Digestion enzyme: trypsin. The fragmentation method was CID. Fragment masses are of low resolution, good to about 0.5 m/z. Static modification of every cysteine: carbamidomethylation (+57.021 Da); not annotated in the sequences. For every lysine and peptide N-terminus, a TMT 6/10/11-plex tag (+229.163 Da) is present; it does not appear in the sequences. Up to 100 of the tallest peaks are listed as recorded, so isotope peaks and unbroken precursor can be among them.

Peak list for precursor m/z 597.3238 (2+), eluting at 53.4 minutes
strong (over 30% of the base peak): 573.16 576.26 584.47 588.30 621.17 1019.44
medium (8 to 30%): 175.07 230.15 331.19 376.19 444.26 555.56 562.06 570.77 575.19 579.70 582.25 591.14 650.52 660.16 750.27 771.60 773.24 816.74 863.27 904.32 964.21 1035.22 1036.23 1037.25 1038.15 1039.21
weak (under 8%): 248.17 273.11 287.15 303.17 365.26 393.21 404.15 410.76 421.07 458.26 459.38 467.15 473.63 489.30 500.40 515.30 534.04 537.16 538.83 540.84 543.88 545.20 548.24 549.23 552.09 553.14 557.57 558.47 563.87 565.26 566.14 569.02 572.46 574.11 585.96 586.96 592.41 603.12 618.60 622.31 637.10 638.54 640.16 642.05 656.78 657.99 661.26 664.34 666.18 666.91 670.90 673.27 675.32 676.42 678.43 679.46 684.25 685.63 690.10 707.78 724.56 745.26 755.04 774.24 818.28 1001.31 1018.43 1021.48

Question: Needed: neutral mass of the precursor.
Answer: Using (m/z − 1.00728) × 2, the mass is 1192.633 Da.

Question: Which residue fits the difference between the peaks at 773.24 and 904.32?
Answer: A difference of 131.08 is observed; it matches methionine (M), residue mass 131.04.

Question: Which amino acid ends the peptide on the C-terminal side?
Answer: Residue: arginine (R).

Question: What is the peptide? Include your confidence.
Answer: {"TIESLMDR": "99%"}

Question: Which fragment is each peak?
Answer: 175.07 is y(1); 421.07 is y(3); 534.04 is y(4); 621.17 is y(5); 750.27 is y(6); 863.27 is y(7); 331.19 is b(1); 444.26 is b(2); 573.16 is b(3); 660.16 is b(4); 773.24 is b(5); 904.32 is b(6); 1019.44 is b(7); 603.12 is y(5)-H2O; 1001.31 is b(7)-H2O; 303.17 is a(1); 545.20 is a(3); 588.30 is precursor-H2O^2; 574.11 is b(3) 13C; 622.31 is y(5) 13C; 661.26 is b(4) 13C; 774.24 is b(5) 13C

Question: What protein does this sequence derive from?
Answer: Small ribosomal subunit protein bS6m (Mrps6, P58064), residues 25 to 32 (not unique: other genes encoding it, 1).

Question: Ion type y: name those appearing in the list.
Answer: y1, y3, y4, y5, y6 and y7.